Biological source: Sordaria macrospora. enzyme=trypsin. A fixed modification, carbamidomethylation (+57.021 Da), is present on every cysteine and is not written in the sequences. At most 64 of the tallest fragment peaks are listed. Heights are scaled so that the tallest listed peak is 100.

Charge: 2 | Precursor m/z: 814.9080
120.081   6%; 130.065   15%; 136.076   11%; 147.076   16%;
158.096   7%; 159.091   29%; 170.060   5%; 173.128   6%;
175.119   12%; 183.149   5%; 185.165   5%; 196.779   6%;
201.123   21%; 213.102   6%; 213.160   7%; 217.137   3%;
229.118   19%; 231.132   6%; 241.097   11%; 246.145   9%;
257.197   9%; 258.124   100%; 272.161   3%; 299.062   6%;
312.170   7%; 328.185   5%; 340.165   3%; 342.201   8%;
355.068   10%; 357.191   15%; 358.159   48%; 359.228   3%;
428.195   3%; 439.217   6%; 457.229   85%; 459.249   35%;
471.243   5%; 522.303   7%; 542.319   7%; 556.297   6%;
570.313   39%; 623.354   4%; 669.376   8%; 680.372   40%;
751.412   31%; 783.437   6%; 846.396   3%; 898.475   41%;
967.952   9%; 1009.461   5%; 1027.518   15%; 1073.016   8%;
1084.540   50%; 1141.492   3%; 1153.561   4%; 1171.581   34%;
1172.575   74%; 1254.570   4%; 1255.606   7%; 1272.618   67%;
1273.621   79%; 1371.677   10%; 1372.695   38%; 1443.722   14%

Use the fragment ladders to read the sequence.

At charge 2+, a precursor m/z of 814.9080 gives a neutral mass of 1627.801 Da.

We read the y series from the C-terminus, starting from water plus a proton (19.018):
y1 175.119: +156.101 = R
y 522.303: +347.184 = residues left unassigned
y 623.354: +101.051 = T
y 680.372: +57.018 = G
y 751.412: +71.040 = A
y 898.475: +147.063 = F
y 1027.518: +129.043 = E
y 1084.540: +57.022 = G
y 1171.581: +87.041 = S
y 1272.618: +101.037 = T
y 1371.677: +99.059 = V
Last y ion to whole peptide (MH+): 257.13 = a gap (could be A + W, or E + K, or R + T, in either order)

The b ions, taken from the N-terminus, build up from a proton (1.007):
b2 258.124: +257.117 = a gap (could be A + W, or E + Q, in either order)
b3 357.191: +99.067 = V

These singly charged ions give only part of the sequence: [257.117 Da]VTSGEFAGT[347.184 Da]R.

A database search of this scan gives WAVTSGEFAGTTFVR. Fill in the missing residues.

257.117 = WA (calculated 257.116)
347.184 = TFV (calculated 347.185)
Its calculated mass is 1627.799 Da, and the precursor gives 1627.801.

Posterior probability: 0.99
Interpreted peaks: 120.081 F immonium, 159.091 W immonium, 173.128 internal-VT-CO, 175.119 y1, 201.123 internal-VT, 258.124 b2, 272.161 internal-AVT, 357.191 b3, 522.303 y4, 623.354 y5, 680.372 y6, 751.412 y7, 898.475 y8, 1027.518 y9, 1084.540 y10, 1153.561 y11-H2O, 1171.581 y11, 1272.618 y12, 1273.621 y12 M+1, 1371.677 y13